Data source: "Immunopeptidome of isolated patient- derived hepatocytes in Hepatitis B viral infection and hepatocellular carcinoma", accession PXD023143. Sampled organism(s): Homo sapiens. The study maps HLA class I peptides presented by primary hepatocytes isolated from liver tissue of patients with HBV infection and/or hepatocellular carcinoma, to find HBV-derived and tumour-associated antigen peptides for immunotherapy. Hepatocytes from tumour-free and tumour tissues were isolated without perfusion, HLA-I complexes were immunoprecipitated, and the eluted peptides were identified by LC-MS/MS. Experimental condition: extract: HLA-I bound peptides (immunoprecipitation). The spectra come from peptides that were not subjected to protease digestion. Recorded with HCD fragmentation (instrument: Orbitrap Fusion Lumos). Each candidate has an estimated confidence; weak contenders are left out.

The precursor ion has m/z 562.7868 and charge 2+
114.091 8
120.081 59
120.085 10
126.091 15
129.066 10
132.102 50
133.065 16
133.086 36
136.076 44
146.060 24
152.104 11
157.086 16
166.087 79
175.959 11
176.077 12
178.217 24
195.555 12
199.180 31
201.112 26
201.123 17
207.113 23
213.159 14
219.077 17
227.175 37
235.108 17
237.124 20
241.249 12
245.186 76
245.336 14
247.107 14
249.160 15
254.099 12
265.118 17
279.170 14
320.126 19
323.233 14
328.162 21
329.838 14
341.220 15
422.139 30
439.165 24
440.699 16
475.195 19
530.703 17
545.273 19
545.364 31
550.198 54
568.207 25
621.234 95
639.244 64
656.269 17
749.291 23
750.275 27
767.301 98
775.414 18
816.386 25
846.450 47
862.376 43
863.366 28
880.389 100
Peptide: EYM[Oxidation]QAQLLL
Probability correct: 0.99
Mods: oxidation on M3
Monoisotopic mass: 1123.5583 Da
Precursor mass error: +0.6 ppm
Explained intensity: 53%
Backbone bonds with an ion: 5 of 8
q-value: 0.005
Protein: tRNA (cytidine(32)/guanosine(34)-2'-O)-methyltransferase (FTSJ1, Q9UET6)
Residues: 129-137
Taxon: Homo sapiens
Annotation: y1-H2O at 114.091; y1 at 132.102; imm Y at 136.076; y2-H2O at 227.175; y2 at 245.186; a2 at 265.118; int(QAQ) at 328.162; b3-H2O at 422.139; int(YM[Oxidation]Q) at 439.165; int(M[Oxidation]QAQ) at 475.195; b4-H2O at 550.198; b4 at 568.207; b5-H2O at 621.234; b5 at 639.244; b6-H2O at 749.291; b6-NH3 at 750.275; b6 at 767.301; b7-CH4SO at 816.386; b7-H2O at 862.376; b7-NH3 at 863.366; b7 at 880.389